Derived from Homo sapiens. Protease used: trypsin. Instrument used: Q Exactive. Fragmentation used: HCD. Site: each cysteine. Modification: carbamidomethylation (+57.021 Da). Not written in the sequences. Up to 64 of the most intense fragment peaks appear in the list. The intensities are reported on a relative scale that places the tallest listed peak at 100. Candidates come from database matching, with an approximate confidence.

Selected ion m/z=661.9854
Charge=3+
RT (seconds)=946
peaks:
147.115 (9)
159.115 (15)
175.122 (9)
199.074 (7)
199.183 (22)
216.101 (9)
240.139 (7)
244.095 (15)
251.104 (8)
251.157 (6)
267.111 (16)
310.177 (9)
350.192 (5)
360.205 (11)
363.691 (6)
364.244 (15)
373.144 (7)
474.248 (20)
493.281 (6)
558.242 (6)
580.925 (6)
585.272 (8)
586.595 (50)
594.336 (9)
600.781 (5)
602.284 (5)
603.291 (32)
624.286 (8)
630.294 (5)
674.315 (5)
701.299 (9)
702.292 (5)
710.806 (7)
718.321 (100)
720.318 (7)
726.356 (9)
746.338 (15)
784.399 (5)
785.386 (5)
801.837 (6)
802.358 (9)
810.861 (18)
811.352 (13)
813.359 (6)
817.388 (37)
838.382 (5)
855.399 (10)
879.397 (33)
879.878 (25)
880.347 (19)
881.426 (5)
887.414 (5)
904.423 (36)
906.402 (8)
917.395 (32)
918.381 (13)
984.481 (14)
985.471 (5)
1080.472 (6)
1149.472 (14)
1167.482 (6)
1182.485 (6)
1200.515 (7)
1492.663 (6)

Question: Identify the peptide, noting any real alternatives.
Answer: {"IIHEAGYSEEECKQYK": 0.99}

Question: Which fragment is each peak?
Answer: 147.115 is y1, 199.183 is a2, 310.177 is y2, 363.691 is y5++, 493.281 is b4, 624.286 is y15+++, 702.292 is y11-NH3++, 710.806 is y11++, 726.356 is y5, 746.338 is y12++, 784.399 is b7, 801.837 is y13-H2O++, 810.861 is y13++, 838.382 is y6-NH3, 855.399 is y6, 1200.515 is y9